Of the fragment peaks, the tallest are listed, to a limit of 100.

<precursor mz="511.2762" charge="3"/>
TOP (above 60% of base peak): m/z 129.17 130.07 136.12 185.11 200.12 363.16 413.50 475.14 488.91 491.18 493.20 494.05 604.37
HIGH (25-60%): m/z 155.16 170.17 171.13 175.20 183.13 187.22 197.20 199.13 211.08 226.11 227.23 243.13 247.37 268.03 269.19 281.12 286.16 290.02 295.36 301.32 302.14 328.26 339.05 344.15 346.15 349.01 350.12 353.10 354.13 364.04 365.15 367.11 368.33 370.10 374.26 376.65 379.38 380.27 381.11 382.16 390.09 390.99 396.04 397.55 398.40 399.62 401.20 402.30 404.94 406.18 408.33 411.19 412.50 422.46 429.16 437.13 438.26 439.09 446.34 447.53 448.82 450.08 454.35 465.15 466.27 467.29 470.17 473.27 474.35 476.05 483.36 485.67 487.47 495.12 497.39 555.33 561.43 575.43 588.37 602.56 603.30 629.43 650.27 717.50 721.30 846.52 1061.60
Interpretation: unassigned
Measured neutral mass: 1530.807 Da

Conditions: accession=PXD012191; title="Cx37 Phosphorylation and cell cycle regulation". Sample from Mus musculus. Recorded for this sample: strain: iRin37-WT (rat insulinoma cell line); material: cells, immunoprecipitated Cx37 gel band; genotype: doxycycline-inducible wild type Cx37; time: 24 h doxycycline induction; extract: Cx37 immunoprecipitation, in-gel trypsin digest. Measured on Orbitrap Fusion Lumos. Expect fragment mass errors of up to 0.5 m/z.